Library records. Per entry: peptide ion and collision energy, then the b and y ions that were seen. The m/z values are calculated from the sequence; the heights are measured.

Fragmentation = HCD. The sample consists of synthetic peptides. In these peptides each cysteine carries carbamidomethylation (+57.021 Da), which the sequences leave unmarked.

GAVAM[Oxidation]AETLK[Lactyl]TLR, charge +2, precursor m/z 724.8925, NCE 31
129.07:7 b2;175.12:39 y1
228.13:58 b3;288.20:7 y2
299.17:20 b4;389.25:17 y3
446.21:8 b5;517.24:7 b6
575.81:12 y9²⁺;589.37:31 y4
646.29:1 b7;696.38:4 y12²⁺
702.45:9 y5;803.50:40 y6
932.54:52 y7;1003.58:100 y8
1150.61:32 y9;1221.65:20 y10

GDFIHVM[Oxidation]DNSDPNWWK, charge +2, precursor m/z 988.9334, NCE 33
147.11:18 y1;320.12:28 b3
333.19:38 y2;433.21:6 b4
519.27:21 y3;570.27:57 b5
624.25:3 b11²⁺;633.31:7 y4
669.34:48 b6;730.37:100 y5
772.83:6 y12²⁺;816.37:5 b7
845.39:5 y6;931.40:7 b8
1045.44:8 b9;1046.47:10 y8
1161.50:10 y9;1247.50:38 b11
1308.53:12 y10;1407.60:9 y11
1458.60:14 b13;1544.66:5 y12

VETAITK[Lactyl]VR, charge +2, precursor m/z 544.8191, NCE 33
175.12:13 y1;229.12:46 b2
274.19:7 y2;330.17:9 b3
344.72:4 y5²⁺;401.20:4 b4
474.30:12 y3;575.35:71 y4
688.44:50 y5;759.47:35 y6
860.52:100 y7;989.56:13 y8

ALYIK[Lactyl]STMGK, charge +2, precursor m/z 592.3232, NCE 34
147.11:13 y1;185.13:32 b2
204.13:20 y2;335.17:15 y3
348.19:22 b3;362.19:3 y6²⁺
418.73:8 y7²⁺;436.22:19 y4
461.28:2 b4;500.26:6 y8²⁺
523.25:51 y5;661.39:1 b5
723.37:100 y6;836.45:60 y7
999.52:61 y8;1112.60:1 y9

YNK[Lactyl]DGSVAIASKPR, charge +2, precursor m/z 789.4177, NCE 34
175.12:13 y1;272.17:43 y2
278.11:21 b2;400.27:16 y3
478.23:37 b3;487.30:27 y4
493.29:4 y10²⁺;558.34:71 y5
593.26:10 b4;650.86:16 y12²⁺
671.42:37 y6;707.89:6 y13²⁺
737.31:4 b6;742.46:93 y7
841.53:39 y8;928.56:22 y9
985.58:91 y10;1100.61:100 y11
1300.72:39 y12

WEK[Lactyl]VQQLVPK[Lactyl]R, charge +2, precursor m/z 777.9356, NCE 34
175.12:25 y1;316.13:11 b2
375.24:1 y2;472.29:100 y3
516.25:44 b3;571.36:28 y4
615.31:4 b4;684.44:20 y5
743.37:3 b5;812.50:23 y6
871.43:2 b6;940.56:56 y7
1039.63:34 y8;1239.74:21 y9
1368.78:7 y10

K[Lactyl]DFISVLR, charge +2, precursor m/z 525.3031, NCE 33
175.12:25 y1;288.20:10 y2
316.15:48 b2;387.27:8 y3
463.22:43 b3;474.30:71 y4
576.30:1 b4;587.39:47 y5
663.33:1 b5;734.46:100 y6
849.48:80 y7

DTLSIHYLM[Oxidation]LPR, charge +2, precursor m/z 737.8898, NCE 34
175.12:84 y1;217.08:56 b2
272.17:27 y2;330.17:25 b3
385.26:13 y3;417.20:37 b4
473.25:68 y7²⁺;529.79:7 y8²⁺
530.28:4 b5;532.29:14 y4
573.31:20 y9²⁺;629.85:18 y10²⁺
645.38:39 y5;667.34:29 b6
680.38:13 y11²⁺;808.44:88 y6
830.40:13 b7;943.49:9 b8
945.50:100 y7;1090.52:9 b9
1145.61:33 y9;1258.70:6 y10

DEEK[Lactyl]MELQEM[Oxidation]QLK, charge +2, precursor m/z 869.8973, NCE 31
147.11:39 y1;245.08:80 b2
260.20:20 y2;374.12:47 b3
388.26:13 y3;453.24:1 y7²⁺
535.29:33 y4;574.24:88 b4
583.28:7 y9²⁺;664.33:42 y5
683.34:11 y10²⁺;705.28:5 b5
740.30:3 b11²⁺;792.39:65 y6
812.38:2 y12²⁺;834.32:10 b6
905.48:66 y7;947.40:4 b7
1034.52:100 y8;1075.46:2 b8
1165.56:93 y9;1204.50:2 b9
1365.68:10 y10;1479.60:1 b11
1494.72:4 y11

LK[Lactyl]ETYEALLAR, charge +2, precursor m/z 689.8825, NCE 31
175.12:15 y1;246.16:9 y2
314.21:53 b2;359.24:8 y3
418.24:1 y7²⁺;418.71:1 b6²⁺
443.25:13 b3;454.22:1 b7²⁺
472.32:7 y4;533.28:1 y9²⁺
543.36:18 y5;544.30:5 b4
567.31:1 b9²⁺;633.34:7 y10²⁺
672.40:22 y6;835.47:23 y7
836.40:1 b6;907.44:1 b7
936.51:55 y8;1020.52:1 b8
1065.56:100 y9;1204.65:1 b10
1265.67:5 y10

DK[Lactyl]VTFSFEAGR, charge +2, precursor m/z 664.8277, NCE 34
175.12:13 y1;232.14:2 y2
303.18:12 y3;316.15:70 b2
415.22:15 b3;432.22:6 y4
516.27:2 b4;579.29:8 y5
666.32:28 y6;813.39:30 y7
897.44:4 b7;914.44:100 y8
1013.51:68 y9

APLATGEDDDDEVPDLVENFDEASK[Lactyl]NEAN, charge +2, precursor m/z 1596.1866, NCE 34
133.06:30 y1;169.10:28 b2
204.10:15 y2;282.18:100 b3
353.22:46 b4;447.18:33 y4
454.27:20 b5;511.29:30 b6
640.33:31 b7;755.36:27 b8
870.38:37 b9;1100.44:49 b11
1229.48:79 b12;1328.55:70 b13

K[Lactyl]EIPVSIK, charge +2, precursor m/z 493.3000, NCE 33
147.11:29 y1;260.20:11 y2
272.18:3 y5²⁺;330.17:70 b2
347.23:34 y3;443.25:36 b3
446.30:6 y4;540.30:2 b4
543.35:100 y5;639.37:5 b5
656.43:49 y6;726.40:4 b6
785.48:25 y7

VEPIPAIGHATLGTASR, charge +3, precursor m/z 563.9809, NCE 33
175.12:13 y1;229.12:60 b2
262.15:1 y2;326.17:2 b3
333.19:1 y3;434.24:1 y4
457.25:6 y9²⁺;485.76:6 y10²⁺
491.26:10 y5;542.30:10 y11²⁺
577.82:6 y12²⁺;604.34:6 y6
626.34:100 y13²⁺;682.89:3 y14²⁺
705.39:14 y7;731.41:5 y15²⁺
776.43:17 y8;913.48:10 y9
970.51:22 y10;1083.59:6 y11
1154.63:2 y12;1251.68:11 y13